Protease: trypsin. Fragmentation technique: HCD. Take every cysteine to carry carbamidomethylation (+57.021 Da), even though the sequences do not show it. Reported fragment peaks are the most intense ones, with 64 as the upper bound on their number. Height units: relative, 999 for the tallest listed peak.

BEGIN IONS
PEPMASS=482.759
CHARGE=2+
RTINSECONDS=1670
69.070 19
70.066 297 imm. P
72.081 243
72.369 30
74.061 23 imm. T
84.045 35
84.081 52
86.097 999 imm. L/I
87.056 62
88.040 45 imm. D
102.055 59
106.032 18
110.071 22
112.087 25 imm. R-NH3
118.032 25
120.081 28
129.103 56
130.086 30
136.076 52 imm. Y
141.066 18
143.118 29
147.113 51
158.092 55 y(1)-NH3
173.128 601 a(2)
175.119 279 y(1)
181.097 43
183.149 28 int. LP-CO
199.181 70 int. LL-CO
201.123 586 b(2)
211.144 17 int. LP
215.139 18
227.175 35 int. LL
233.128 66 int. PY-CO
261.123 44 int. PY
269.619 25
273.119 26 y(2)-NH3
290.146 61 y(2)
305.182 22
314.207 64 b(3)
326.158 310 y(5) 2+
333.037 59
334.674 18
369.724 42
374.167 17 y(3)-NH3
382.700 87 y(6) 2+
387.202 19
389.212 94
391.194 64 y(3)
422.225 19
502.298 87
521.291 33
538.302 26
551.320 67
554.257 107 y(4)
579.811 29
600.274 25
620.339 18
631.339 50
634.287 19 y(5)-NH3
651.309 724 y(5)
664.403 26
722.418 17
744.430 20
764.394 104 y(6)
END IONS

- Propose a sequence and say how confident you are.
  SLLPYTDR (almost certain)

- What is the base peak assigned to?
  Ion: imm. L/I. m/z: 86.097. Corresponds to the immonium ion of leucine or isoleucine.

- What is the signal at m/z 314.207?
  m/z 314.207 is identified as b(3), representing the first 3 residues (SLL), charge 1+.

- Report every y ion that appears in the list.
  y1, y2, y3, y4, y5 and y6.